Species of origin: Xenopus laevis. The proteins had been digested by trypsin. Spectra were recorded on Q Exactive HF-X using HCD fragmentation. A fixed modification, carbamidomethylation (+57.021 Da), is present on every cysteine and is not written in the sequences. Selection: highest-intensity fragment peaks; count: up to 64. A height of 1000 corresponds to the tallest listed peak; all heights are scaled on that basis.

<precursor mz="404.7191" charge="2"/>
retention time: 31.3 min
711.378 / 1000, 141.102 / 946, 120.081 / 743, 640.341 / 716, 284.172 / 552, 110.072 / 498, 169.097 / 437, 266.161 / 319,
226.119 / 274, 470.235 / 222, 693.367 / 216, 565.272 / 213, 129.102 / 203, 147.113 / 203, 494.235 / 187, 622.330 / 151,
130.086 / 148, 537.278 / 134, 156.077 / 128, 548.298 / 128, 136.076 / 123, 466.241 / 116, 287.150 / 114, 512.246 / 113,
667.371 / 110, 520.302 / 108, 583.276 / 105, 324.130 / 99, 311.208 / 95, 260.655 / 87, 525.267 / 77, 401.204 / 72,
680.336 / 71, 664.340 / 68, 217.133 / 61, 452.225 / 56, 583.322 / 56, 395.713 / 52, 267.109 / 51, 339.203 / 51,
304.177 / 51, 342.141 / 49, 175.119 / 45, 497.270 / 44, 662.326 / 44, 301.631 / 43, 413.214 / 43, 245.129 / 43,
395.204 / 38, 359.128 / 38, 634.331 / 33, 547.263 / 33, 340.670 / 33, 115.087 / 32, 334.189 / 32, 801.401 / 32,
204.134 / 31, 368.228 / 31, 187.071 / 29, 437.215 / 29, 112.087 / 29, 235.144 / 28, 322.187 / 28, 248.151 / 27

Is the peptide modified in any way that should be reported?
Negative.

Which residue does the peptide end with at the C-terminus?
That is lysine (K).

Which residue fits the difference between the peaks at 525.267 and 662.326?
They sit 137.059 apart, and that matches histidine (H) (residue mass 137.059).

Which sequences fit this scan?
PAGLGEHK (99%)

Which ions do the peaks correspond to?
y7 at 711.378, a2 at 141.102, y6 at 640.341, y2 at 284.172, H immonium at 110.072, b2 at 169.097, y2-H2O at 266.161, b3 at 226.119, y4 at 470.235, y7-H2O at 693.367, y1-H2O at 129.102, y1 at 147.113, y6-H2O at 622.330, y1-NH3 at 130.086, internal GEH at 324.130, a4 at 311.208, b6 at 525.267, y4-H2O at 452.225, y5 at 583.322, precursor-H2O++ at 395.713, internal EH at 267.109, b4 at 339.203, a6 at 497.270, b7 at 662.326, y3 at 413.214, y3-H2O at 395.204, a7 at 634.331, internal GE at 187.071, internal LGEH at 437.215

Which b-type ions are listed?
b2, b3, b4, b6 and b7.

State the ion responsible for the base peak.
The peak at m/z 711.378 belongs to y7, i.e. the last 7 residues (AGLGEHK), charge 1+.

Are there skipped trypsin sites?
No missed sites.

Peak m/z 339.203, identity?
m/z 339.203 is b4: the first 4 residues (PAGL), charge 1+.